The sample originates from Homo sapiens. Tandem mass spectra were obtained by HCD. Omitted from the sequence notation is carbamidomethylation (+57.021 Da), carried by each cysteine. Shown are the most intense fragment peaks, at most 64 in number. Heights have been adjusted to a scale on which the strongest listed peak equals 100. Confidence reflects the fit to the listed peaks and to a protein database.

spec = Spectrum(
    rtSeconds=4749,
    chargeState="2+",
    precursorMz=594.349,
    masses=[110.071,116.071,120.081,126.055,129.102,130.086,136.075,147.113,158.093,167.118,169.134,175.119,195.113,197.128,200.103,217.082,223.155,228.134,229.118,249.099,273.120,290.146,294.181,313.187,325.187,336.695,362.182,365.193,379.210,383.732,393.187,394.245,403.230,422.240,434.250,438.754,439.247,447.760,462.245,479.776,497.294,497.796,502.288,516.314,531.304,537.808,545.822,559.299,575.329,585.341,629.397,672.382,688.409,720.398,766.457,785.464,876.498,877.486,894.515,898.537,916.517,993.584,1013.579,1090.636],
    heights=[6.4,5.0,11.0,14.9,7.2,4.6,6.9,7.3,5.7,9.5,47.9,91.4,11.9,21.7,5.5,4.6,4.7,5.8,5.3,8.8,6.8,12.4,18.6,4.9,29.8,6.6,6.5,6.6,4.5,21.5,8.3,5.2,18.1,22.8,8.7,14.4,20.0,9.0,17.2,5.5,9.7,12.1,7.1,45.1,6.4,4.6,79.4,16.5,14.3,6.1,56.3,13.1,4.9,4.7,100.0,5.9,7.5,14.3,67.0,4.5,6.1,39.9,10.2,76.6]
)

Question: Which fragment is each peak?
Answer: 175.12 is y1, 290.15 is y2, 403.23 is y3, 516.31 is y4, 629.40 is y5, 766.46 is y6, 383.73 is y6^2+, 894.52 is y7, 447.76 is y7^2+, 993.58 is y8, 497.29 is y8^2+, 1090.64 is y9, 545.82 is y9^2+, 195.11 is b2, 294.18 is b3, 422.24 is b4, 559.30 is b5, 672.38 is b6, 336.70 is b6^2+, 785.46 is b7, 1013.58 is b9, 158.09 is y1-17, 273.12 is y2-17, 876.50 is y7-18, 877.49 is y7-17, 438.75 is y7-18^2+, 439.25 is y7-17^2+, 167.12 is a2, 394.25 is a4, 531.30 is a5, 585.34 is prec-18^2+, 169.13 is int. PV-28, 197.13 is int. PV, 228.13 is int. VQ, 229.12 is int. LD, 325.19 is int. PVQ, 365.19 is int. VQH, 379.21 is int. QHI, 462.25 is int. PVQH, 575.33 is int. PVQHI, 110.07 is imm(H), 497.80 is y8^2+ 13C

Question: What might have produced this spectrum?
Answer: PPVQHILLDR (99%)